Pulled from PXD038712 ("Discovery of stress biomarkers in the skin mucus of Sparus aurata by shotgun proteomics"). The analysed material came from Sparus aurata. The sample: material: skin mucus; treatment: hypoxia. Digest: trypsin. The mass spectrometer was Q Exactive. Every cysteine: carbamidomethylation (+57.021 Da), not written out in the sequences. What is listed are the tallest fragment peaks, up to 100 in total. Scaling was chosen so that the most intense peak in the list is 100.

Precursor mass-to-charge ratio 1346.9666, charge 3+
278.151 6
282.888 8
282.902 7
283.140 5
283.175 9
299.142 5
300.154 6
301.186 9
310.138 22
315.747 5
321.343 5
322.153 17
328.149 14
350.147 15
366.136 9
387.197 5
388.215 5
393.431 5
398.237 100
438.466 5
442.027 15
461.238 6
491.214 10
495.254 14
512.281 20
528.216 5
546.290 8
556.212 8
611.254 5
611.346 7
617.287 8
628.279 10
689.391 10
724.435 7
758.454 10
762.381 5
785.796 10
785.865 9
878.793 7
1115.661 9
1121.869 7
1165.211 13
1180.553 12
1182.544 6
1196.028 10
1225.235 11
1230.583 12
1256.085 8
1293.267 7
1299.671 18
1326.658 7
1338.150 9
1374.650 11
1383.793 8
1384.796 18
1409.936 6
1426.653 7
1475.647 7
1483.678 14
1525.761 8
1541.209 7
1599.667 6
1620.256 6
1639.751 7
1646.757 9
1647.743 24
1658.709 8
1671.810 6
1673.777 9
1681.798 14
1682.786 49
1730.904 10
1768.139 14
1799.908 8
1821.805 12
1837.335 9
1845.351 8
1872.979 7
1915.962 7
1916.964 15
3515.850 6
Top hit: YWPTEPGEYAVHVLCNNEDIQHSPFMAEIVNPPGK
Match confidence: strong, 90%
Modified residues: only the fixed ones | Elemental formula: C182H264N46O55S2 | Intensity explained: 34% | Bond coverage: 9 of 34 | Source protein: Filamin A (flna, A0A671TIY6) | Residues: 676-710 | Measured neutral mass: 4037.878 Da | Order not shown by the fragments: Y1-W2, P3-E5, P6-Q21, H22-S23, P24-E28, P33-K35
Explained peaks:
- y3, 301.186
- y4, 398.237
- y5, 512.281
- y6, 611.346
- y7, 724.435
- y12, 1299.671
- y14++, 762.381
- y30++, 1681.798
- y33++, 1845.351
- y33+++, 1230.583
- b2, 350.147
- y3-H2O, 283.175
- y5-NH3, 495.254
- a2, 322.153
- PTE-H2O internal, 310.138
- PTE internal, 328.149
- PGEYAV internal, 617.287